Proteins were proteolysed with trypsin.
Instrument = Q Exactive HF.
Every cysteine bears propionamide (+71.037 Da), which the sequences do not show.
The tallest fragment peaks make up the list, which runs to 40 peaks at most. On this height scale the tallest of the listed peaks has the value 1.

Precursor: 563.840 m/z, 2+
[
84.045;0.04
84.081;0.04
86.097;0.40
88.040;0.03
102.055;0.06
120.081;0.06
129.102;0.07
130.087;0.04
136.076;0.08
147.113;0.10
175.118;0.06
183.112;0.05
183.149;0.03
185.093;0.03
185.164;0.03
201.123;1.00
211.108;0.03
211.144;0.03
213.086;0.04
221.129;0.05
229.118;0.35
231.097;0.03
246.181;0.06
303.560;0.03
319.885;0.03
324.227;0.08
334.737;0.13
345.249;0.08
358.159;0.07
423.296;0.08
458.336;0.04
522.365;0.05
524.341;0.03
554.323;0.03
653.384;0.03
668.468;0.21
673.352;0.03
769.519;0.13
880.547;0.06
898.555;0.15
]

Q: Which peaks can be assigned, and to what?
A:
- 201.123: a2
- 86.097: immonium L/I
- 229.118: b2
- 668.468: y6
- 898.555: y8
- 769.519: y7
- 334.737: y6++
- 147.113: y1
- 345.249: y3
- 324.227: int. PII
- 423.296: int. PIIV
- 129.102: y1-H2O
- 358.159: b3
- 102.055: immonium E
- 246.181: y2
- 880.547: y8-H2O
- 522.365: int. PIIVV
- 213.086: int. ET-H2O
- 458.336: y4
- 84.081: immonium K-NH3
- 130.087: y1-NH3
- 84.045: immonium E-H2O
- 231.097: int. ET
- 183.149: int. PI-CO
- 211.144: int. PI
- 211.108: b2-H2O
- 88.040: a1

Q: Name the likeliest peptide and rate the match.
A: {"DLETPIIVVK": 0.99}